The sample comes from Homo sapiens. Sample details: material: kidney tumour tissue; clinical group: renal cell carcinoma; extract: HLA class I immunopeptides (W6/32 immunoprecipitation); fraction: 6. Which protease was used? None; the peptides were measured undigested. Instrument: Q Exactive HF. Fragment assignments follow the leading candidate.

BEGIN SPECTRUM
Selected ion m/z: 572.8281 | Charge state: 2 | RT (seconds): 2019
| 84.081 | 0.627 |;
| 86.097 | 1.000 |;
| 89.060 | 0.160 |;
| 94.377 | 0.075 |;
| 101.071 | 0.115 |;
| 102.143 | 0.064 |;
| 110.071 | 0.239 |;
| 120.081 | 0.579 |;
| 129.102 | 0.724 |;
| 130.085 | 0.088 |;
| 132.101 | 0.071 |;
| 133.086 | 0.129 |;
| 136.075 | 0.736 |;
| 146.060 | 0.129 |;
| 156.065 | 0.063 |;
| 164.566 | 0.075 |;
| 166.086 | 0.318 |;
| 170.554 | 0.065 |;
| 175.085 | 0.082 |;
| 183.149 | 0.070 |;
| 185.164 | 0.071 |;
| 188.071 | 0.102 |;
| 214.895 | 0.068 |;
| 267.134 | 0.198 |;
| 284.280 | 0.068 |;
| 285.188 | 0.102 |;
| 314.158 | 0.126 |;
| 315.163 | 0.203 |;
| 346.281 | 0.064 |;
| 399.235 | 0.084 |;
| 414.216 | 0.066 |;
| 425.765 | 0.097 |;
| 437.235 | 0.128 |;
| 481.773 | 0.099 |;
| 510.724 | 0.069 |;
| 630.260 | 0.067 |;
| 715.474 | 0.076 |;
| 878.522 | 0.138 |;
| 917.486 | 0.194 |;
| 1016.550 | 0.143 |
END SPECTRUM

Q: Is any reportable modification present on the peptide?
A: No, none.

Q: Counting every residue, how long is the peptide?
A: Residues: 9.

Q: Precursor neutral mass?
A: By the relation M = (m/z − 1.00728) × 2, M is 1143.642 Da.

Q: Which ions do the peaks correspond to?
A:
mz,ion
166.086,y1
267.134,y2
917.486,y7
1016.550,y8
878.522,b7
481.773,b8-17^2+
84.081,immonium K-17
86.097,immonium L/I
120.081,immonium F
136.075,immonium Y

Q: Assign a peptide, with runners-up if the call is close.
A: KVFRALYTF
Confidence: 99%

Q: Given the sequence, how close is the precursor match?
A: The theoretical m/z is 572.8293, which gives an error of -2.1 ppm.